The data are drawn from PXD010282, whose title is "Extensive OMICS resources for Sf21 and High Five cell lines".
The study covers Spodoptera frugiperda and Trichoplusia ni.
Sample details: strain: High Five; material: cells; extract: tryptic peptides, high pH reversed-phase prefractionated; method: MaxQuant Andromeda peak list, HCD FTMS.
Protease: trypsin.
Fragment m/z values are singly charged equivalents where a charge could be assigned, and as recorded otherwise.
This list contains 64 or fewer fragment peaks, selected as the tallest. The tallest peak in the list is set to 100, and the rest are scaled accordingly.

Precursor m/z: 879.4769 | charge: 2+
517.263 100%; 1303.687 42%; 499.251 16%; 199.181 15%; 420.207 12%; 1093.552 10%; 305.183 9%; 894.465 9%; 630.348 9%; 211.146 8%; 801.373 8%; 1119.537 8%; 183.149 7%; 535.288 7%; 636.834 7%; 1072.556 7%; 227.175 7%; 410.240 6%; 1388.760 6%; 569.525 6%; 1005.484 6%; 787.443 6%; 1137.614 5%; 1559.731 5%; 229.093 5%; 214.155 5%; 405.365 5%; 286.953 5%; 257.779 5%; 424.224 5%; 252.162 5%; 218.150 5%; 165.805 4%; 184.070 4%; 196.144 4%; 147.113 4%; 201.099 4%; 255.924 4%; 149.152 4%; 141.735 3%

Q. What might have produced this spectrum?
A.
1. LLNNPLAQTYLPN(deam)SAK (99%)

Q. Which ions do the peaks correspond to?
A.
- y1, 147.113
- y2, 218.150
- y3, 305.183
- y4, 420.207
- y5, 517.263
- y6, 630.348
- y8, 894.465
- y10, 1093.552
- y12, 1303.687
- b2, 227.175
- y5-H2O, 499.251
- y9-NH3, 1005.484
- b5-NH3, 535.288
- a2, 199.181
- PL-CO internal, 183.149
- NN-CO internal, 201.099
- PL internal, 211.146
- NN internal, 229.093
- PLAQ internal, 410.240

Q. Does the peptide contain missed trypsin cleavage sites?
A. The peptide contains none.